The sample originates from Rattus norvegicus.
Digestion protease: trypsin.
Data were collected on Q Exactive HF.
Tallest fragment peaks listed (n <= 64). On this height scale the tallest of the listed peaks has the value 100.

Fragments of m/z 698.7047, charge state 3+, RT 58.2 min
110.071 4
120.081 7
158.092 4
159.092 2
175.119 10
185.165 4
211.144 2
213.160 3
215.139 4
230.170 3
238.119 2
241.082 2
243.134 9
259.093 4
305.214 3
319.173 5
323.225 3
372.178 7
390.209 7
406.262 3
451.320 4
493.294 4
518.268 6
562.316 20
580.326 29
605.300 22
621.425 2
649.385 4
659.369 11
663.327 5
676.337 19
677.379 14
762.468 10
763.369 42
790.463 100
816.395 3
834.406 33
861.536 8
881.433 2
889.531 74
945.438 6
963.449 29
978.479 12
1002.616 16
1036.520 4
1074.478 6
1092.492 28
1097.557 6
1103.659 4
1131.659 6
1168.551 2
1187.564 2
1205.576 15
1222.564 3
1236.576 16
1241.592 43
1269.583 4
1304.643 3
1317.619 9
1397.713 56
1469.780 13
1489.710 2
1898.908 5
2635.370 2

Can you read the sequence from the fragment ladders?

The precursor at m/z 698.7047, charge 3+, has a neutral mass of 2093.092 Da.

y ladder from the C-terminus, baseline water + proton = 19.018:
y1 175.119: +156.101 = R
y3 319.173: +144.054 = possibly G + S (order not shown)
y4 390.209: +71.036 = A
y5 518.268: +128.059 = Q
y6 605.300: +87.032 = S
y7 676.337: +71.037 = A
y8 763.369: +87.032 = S
y9 834.406: +71.037 = A
y10 963.449: +129.043 = E
y11 1092.492: +129.043 = E
y12 1205.576: +113.084 = L/I
y13 1304.643: +99.067 = V
Last y -> MH+ (whole peptide): 789.46 = a gap of unknown composition

We read the b series from the N-terminus, starting from a proton (1.007):
b1 406.262: +405.255 = T with the terminal +304.21
b2 493.294: +87.032 = S
b3 580.326: +87.032 = S
b4 677.379: +97.053 = P
b5 790.463: +113.084 = L/I
b6 889.531: +99.068 = V
b7 1002.616: +113.085 = L/I
b8 1131.659: +129.043 = E

These singly charged ions give only part of the sequence: [TMTpro]-TSSPLVLEEASASQA[144.054]R. Each L may be isoleucine.

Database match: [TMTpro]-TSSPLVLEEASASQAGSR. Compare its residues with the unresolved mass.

The gap of 144.054 is GS, calculated 144.053.
The peptide's calculated mass is 2093.093 Da.

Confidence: 99%
Ion assignments: 790.463: b5; 889.531: b6; 763.369: y8; 834.406: y9; 963.449: y10; 580.326: b3; 1092.492: y11; 605.300: y6; 562.316: b3-H2O; 676.337: y7; 1002.616: b7; 1205.576: y12; 677.379: b4; 659.369: b4-H2O; 762.468: a5; 175.119: y1; 243.134: internal LE; 861.536: a6; 372.178: internal LEE; 390.209: y4; 518.268: y5; 1131.659: b8; 1074.478: y11-H2O; 945.438: y10-H2O; 319.173: y3; 259.093: internal EE; 649.385: a4; 215.139: internal LE-CO; 158.092: y1-NH3; 1103.659: a8; 493.294: b2; 185.165: internal LV-CO; 406.262: b1; 816.395: y9-H2O; 213.160: internal LV; 1304.643: y13; 305.214: whole tag; 241.082: internal EE-H2O; 211.144: internal PL; 1187.564: y12-H2O